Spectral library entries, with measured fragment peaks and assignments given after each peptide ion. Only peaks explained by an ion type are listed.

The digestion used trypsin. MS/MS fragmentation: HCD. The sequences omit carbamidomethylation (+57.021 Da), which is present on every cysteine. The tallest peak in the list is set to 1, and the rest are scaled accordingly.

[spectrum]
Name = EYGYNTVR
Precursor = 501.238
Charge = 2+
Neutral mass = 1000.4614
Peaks
158.092 [0.023] <y1-NH3>
175.119 [0.225] <y1>
193.097 [0.302] <internal YG-CO>
216.098 [0.056] <internal NT>
221.092 [0.064] <internal YG>
257.160 [0.032] <y2-NH3>
265.118 [0.512] <a2>
274.187 [0.115] <y2>
275.102 [0.255] <b2-H2O>
335.136 [0.035] <internal GYN>
375.233 [0.316] <y3>
471.269 [0.054] <y4-H2O>
472.251 [0.255] <y4-NH3>
489.277 [0.780] <y4>
652.338 [0.226] <y5>
692.340 [0.091] <y6-NH3>
709.362 [1.000] <y6>
872.429 [0.080] <y7>
Conf.: 0.99

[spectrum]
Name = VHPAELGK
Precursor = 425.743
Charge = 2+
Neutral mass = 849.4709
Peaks
141.101 [0.034] <internal PA-CO>
147.112 [0.034] <y1>
169.097 [0.155] <internal PA>
186.124 [0.065] <y2-H2O>
187.107 [0.019] <y2-NH3>
201.086 [0.014] <internal AE>
204.134 [0.113] <y2>
209.139 [0.270] <a2>
237.134 [0.845] <b2>
243.134 [0.028] <internal EL>
298.139 [0.422] <internal PAE>
314.171 [0.020] <internal AEL>
317.219 [0.195] <y3>
376.207 [0.131] <y7²⁺>
411.222 [0.156] <internal PAEL>
428.251 [0.032] <y4-H2O>
446.262 [0.097] <y4>
468.244 [0.021] <internal PAELG>
517.300 [0.088] <y5>
596.342 [0.021] <y6-H2O>
614.349 [1.000] <y6>
Conf.: 0.99

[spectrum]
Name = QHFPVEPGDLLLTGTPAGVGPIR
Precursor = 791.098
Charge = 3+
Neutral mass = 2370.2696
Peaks
169.097 [0.119] <internal PA>
175.119 [0.083] <y1>
215.139 [0.087] <internal LT>
247.110 [0.193] <b4-NH3²⁺>
249.097 [0.175] <b2-NH3>
266.125 [0.151] <b2>
270.108 [0.399] <internal PGD>
326.171 [0.101] <internal PVE>
383.191 [0.121] <internal VEPG>
383.732 [0.108] <y8²⁺>
395.185 [0.100] <b3-H2O>
396.164 [0.124] <b3-NH3>
413.192 [0.278] <b3>
425.251 [0.084] <y4-NH3>
442.278 [0.169] <y4>
496.277 [0.081] <internal PGDLL>
504.232 [0.109] <b9²⁺>
560.773 [0.151] <b10²⁺>
598.369 [0.159] <y6>
669.402 [0.132] <y7>
720.349 [0.137] <b6-H2O>
721.330 [0.189] <b6-NH3>
738.357 [0.260] <b6>
766.456 [1.000] <y8>
867.499 [0.186] <y9>
924.527 [0.745] <y10>
990.428 [0.153] <b9-NH3>
1007.459 [0.170] <b9>
1025.574 [0.674] <y11>
1102.543 [0.079] <b10-H2O>
1103.519 [0.187] <b10-NH3>
1138.655 [0.376] <y12>
1216.610 [0.107] <b11-NH3>
1233.613 [0.132] <b11>
Conf.: 0.99

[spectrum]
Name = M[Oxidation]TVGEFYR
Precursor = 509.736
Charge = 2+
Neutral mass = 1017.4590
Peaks
158.091 [0.074] <y1-NH3>
175.118 [0.339] <y1>
185.091 [0.112] <b2-CH4SO>
221.094 [0.110] <a2>
249.091 [0.119] <b2>
477.738 [0.408] <parent-CH4SO²⁺>
485.252 [0.279] <y3>
671.315 [1.000] <y5>
770.391 [0.526] <y6>
871.424 [0.117] <y7>
Conf.: 0.99